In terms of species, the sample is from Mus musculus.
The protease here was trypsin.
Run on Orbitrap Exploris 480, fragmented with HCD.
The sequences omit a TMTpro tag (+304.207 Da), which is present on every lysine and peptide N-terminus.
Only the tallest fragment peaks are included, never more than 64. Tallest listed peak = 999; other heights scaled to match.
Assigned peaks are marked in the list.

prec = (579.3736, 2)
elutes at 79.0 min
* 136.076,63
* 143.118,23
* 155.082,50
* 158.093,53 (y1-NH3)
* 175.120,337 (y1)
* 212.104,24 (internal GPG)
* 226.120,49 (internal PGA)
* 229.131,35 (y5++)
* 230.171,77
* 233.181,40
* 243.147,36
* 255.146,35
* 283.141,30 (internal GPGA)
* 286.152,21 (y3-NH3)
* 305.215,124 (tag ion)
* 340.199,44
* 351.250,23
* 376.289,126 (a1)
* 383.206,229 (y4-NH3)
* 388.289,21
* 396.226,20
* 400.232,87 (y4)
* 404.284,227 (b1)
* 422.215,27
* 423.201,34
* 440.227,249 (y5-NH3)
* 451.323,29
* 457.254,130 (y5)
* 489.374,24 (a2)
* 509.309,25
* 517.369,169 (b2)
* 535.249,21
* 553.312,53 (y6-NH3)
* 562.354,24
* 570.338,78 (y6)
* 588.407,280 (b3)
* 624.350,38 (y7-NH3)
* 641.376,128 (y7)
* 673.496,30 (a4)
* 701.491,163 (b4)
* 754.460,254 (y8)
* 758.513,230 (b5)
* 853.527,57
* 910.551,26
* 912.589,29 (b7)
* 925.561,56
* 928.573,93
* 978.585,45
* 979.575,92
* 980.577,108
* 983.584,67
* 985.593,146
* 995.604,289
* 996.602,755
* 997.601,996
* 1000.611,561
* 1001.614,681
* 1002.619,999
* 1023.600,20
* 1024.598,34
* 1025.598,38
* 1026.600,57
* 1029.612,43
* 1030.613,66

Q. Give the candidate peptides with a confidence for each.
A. VLALGPGAR, 0.99